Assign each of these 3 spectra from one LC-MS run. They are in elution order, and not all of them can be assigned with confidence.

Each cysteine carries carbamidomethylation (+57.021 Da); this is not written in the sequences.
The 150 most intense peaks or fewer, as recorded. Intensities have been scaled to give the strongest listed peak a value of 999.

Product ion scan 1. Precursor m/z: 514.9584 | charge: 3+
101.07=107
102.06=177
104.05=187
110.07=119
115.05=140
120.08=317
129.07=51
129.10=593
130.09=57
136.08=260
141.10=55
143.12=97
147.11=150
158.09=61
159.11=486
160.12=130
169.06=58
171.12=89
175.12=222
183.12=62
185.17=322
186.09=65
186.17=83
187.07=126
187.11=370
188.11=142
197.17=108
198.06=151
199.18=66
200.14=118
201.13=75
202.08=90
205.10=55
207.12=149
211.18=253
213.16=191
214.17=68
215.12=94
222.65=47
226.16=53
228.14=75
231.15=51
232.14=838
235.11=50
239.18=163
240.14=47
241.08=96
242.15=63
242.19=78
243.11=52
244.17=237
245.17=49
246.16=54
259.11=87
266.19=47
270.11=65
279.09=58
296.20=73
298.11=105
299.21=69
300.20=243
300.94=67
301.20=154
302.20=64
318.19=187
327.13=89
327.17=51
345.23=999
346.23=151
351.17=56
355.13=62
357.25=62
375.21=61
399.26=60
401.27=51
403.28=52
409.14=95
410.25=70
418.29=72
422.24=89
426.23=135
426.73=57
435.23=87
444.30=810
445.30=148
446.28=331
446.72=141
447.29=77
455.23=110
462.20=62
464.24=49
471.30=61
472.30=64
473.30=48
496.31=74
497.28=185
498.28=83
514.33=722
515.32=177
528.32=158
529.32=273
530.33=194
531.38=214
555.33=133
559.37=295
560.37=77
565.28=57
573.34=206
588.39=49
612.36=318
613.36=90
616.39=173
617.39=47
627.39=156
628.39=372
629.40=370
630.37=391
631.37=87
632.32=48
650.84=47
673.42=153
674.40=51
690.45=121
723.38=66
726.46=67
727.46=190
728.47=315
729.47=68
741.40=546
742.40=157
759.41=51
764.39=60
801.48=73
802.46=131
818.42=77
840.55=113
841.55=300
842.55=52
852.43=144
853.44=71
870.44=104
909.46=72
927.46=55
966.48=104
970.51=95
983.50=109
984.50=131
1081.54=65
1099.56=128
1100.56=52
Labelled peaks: y1 (175.12), y2 (232.14), y3 (345.23), y4 (444.30), y4++ (222.65), y5 (573.34), y6 (630.37), y7 (759.41), y8 (870.44), y9 (927.46), b2 (242.19), b3 (299.21), b4 (446.28), b5 (559.37), b6 (616.39), b7 (673.42), b10 (970.51), b11 (1099.56), y1-NH3 (158.09), y2-NH3 (215.12), y5-H2O (555.33), y6-H2O (612.36), y7-H2O (741.40), y8-H2O (852.43), y9-H2O (909.46), y9-H2O++ (455.23), y10-H2O (966.48), b3-H2O++ (141.10), b11-H2O (1081.54), a4 (418.29), a5 (531.38), a6 (588.39), int IGG (228.14), int GQ[-17.0265]E (298.11), int LGF (318.19), int GGQ[-17.0265]E (355.13), int GFIG (375.21), imm E (102.06), imm F (120.08), y3 M+1 (346.23), y4 M+1 (445.30), b4 M+1 (447.29), b5 M+1 (560.37), y6-H2O M+1 (613.36), b6 M+1 (617.39), y6 M+1 (631.37), y7-H2O M+1 (742.40), y8-H2O M+1 (853.44), b11 M+1 (1100.56)
First choice: KLGFIGGQ[-17.0265]EGEVIGR, probability 0.35

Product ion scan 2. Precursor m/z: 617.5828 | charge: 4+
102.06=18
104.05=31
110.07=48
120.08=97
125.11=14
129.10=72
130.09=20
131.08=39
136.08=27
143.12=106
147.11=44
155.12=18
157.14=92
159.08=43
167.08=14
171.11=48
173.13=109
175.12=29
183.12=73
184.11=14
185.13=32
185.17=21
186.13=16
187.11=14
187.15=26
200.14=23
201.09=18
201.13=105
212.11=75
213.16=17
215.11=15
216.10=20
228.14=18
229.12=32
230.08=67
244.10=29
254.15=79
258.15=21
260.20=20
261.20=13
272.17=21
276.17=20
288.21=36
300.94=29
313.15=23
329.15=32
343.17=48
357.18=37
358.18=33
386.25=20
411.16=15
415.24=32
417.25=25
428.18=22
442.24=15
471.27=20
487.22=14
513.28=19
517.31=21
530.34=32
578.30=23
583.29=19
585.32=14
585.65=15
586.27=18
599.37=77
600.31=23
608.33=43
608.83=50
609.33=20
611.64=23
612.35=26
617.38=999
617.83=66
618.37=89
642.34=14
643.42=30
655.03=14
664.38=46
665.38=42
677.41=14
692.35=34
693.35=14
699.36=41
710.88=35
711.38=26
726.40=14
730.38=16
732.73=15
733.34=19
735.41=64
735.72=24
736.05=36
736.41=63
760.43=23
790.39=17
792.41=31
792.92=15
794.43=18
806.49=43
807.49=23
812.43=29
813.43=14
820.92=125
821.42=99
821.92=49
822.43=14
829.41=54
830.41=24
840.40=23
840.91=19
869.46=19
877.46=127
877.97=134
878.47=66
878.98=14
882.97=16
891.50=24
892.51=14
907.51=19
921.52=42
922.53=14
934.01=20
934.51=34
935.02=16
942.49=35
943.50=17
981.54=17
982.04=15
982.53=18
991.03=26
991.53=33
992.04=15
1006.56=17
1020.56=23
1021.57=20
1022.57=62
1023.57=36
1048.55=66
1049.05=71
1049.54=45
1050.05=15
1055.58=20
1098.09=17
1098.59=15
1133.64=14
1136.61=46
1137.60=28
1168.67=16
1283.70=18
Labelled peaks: y1 (147.11), y2++ (131.08), y4 (415.24), y5 (578.30), y6 (692.35), y7 (829.41), y8 (942.49), y9 (1055.58), y10 (1168.67), y11 (1283.70), y11++ (642.34), y12++ (710.88), y13++ (792.41), y14++ (820.92), y15++ (877.46), y15+++ (585.32), y16++ (934.01), y17++ (991.03), y18++ (1048.55), y18+++ (699.36), y19++ (1098.09), b2 (201.13), b3 (272.17), b6 (600.31), b20+++ (736.05), y1-H2O (129.10), y1-NH3 (130.09), y17-NH3++ (982.53), b2-H2O (183.12), b3-H2O (254.15), b6-NH3 (583.29), a2 (173.13), int SAV (258.15), int VDN (329.15), int DNI (343.17), int VDNI (442.24), imm H (110.07), imm Y (136.08), y15+++ M+1 (585.65), y6 M+1 (693.35), y12++ M+1 (711.38), y13++ M+1 (792.92), y14++ M+1 (821.42), y14++ M+2 (821.92), y14++ M+3 (822.43), y7 M+1 (830.41), y15++ M+1 (877.97), y15++ M+2 (878.47), y15++ M+3 (878.98), y16++ M+1 (934.51), y16++ M+2 (935.02), y8 M+1 (943.50), y17++ M+1 (991.53), y17++ M+2 (992.04), y18++ M+1 (1049.05), y18++ M+2 (1049.54), y19++ M+1 (1098.59)
First choice: LSAVDNIIGYHDLLIHNYGPNK selected as M+1, probability 0.99
Mods: none
Chemical formula: C112H172N30O33
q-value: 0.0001
Organism: Carnobacterium maltaromaticum

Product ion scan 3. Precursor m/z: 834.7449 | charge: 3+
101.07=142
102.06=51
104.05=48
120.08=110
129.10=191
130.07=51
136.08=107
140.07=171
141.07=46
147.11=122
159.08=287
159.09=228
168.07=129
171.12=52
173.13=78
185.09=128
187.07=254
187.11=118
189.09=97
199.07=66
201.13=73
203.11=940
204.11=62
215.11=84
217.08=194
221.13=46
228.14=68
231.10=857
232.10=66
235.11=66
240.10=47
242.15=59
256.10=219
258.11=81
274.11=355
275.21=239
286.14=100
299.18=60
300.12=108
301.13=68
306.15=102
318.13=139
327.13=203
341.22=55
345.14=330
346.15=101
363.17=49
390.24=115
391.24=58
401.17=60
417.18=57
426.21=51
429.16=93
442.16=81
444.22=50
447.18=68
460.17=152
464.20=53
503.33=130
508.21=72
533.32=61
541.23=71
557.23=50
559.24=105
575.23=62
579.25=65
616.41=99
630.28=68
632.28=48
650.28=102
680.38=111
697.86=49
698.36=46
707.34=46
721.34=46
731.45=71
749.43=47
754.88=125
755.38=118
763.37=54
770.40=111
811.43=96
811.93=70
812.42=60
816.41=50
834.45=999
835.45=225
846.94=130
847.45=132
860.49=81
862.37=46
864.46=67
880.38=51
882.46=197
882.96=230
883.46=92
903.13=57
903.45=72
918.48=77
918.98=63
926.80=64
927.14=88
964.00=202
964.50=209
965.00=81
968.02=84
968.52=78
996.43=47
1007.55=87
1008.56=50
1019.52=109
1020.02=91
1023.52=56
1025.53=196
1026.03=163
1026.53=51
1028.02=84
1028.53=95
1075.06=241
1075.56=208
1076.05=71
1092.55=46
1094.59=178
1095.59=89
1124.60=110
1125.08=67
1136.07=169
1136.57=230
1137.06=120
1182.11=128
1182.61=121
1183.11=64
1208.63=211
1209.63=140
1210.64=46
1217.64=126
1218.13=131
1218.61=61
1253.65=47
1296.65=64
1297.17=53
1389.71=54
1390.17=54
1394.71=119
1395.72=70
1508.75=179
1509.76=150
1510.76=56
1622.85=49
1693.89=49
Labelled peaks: y1 (147.11), y2 (275.21), y3 (390.24), y4 (503.33), y5 (616.41), y7 (860.49), y8 (1007.55), y9 (1094.59), y10 (1208.63), y11 (1394.71), y11++ (697.86), y12 (1508.75), y12++ (754.88), y13++ (811.43), y14++ (846.94), y15++ (882.46), y16++ (964.00), y17++ (1028.02), y18++ (1092.55), y19++ (1136.07), b2 (231.10), b3 (318.13), b4 (447.18), b8 (880.38), y1-H2O (129.10), y3-NH3++ (187.11), y17-NH3++ (1019.52), b3-H2O (300.12), b4-H2O (429.16), b5-H2O (557.23), b8-H2O (862.37), a2 (203.11), int ES-CO (189.09), int ES-H2O (199.07), int ES (217.08), int IN (228.14), int YA (235.11), int EQ-H2O (240.10), int EQ (258.11), int AIN (299.18), int NW (301.13), int YAA (306.15), int SEQ-H2O (327.13), int SEQ (345.14), int QYA (363.17), int SEQY (508.21), imm Q (101.07), imm E (102.06), imm F (120.08), imm Y (136.08), imm W (159.09), a2 M+1 (204.11), b2 M+1 (232.10), int SEQ M+1 (346.15), y3 M+1 (391.24), y11++ M+1 (698.36), y12++ M+1 (755.38), y13++ M+1 (811.93), y13++ M+2 (812.42), y14++ M+1 (847.45), y15++ M+1 (882.96), y15++ M+2 (883.46), y16++ M+1 (964.50), y16++ M+2 (965.00), y8 M+1 (1008.56), y17-NH3++ M+1 (1020.02), y17++ M+1 (1028.53), y9 M+1 (1095.59), y19++ M+1 (1136.57), y10 M+1 (1209.63), y10 M+2 (1210.64), y11 M+1 (1395.72), y12 M+1 (1509.76), y12 M+2 (1510.76)
First choice: TESEQYAAINWNSFEDILDKK selected as M+1, probability 0.99
Mods: none
Chemical formula: C111H165N27O39
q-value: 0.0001
Organism: Carnobacterium maltaromaticum

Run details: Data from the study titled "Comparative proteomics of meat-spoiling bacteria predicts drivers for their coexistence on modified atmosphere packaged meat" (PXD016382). Sample conditions: material: bacterial cells; medium: meat simulation medium; time: exponential growth phase. Proteins were digested with trypsin. The spectra come from Q Exactive HF-X, and fragmentation was by HCD.